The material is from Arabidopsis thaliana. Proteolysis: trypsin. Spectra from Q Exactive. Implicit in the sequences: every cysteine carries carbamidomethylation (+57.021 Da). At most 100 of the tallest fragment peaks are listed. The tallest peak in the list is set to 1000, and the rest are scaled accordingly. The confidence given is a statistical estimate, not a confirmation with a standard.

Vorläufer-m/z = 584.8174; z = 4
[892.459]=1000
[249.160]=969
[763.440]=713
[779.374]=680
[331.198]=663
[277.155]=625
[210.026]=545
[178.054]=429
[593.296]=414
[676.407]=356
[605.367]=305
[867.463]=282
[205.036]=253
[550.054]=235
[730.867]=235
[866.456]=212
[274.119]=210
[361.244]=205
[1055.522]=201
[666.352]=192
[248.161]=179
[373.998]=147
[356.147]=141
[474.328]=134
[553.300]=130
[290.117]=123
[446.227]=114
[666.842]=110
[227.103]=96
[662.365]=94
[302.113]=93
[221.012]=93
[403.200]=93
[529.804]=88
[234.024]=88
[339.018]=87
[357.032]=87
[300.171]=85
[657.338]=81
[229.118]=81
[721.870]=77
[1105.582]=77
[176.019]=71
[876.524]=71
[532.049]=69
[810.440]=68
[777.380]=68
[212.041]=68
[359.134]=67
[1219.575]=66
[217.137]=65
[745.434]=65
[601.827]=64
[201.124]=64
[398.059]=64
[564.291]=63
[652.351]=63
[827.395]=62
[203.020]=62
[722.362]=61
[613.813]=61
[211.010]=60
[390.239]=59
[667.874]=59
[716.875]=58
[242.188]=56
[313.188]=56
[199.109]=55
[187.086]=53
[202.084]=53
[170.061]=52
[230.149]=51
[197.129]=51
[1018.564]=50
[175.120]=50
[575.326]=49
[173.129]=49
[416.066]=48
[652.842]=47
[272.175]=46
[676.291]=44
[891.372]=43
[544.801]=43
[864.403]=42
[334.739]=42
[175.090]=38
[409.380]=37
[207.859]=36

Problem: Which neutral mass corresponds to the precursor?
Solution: Applying (m/z − 1.00728) × 4 yields 2335.240 Da.

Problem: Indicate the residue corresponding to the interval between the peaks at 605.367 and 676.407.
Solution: Delta = 71.040; match: alanine (A) (residue mass 71.037).

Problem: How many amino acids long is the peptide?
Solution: 21 residues.

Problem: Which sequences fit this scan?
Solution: IKDGETKVFSPEEISAMILTK
Confidence: secure

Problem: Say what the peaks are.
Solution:
- y7, 763.44
- y6, 676.41
- y5, 605.37
- b13(2+), 730.87
- b16(2+), 866.46
- y3, 361.24
- b12(2+), 666.35
- y2, 248.16
- PEE internal, 356.15
- y4, 474.33
- b10(2+), 553.30
- SAM internal, 290.12
- ISAM internal, 403.20
- b12-18(2+), 657.34
- b13-18(2+), 721.87
- b10, 1105.58
- y8, 876.52
- y7-18, 745.43
- b11(2+), 601.83
- b13-17(2+), 722.36
- b2, 242.19
- b4-17(2+), 199.11
- y2-18, 230.15
- b9, 1018.56

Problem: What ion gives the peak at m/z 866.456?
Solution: At m/z 866.456 the ion is b16(2+), which denotes the first 16 residues (IKDGETKVFSPEEISA), charge 2+.

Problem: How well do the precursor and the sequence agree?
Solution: Error in ppm: +2.6 (calculated m/z 584.8159).

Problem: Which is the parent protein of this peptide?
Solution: Heat shock 70 kDa protein BIP1 (BIP1, Q9LKR3), residues 138 to 158 (shared; other genes: 4).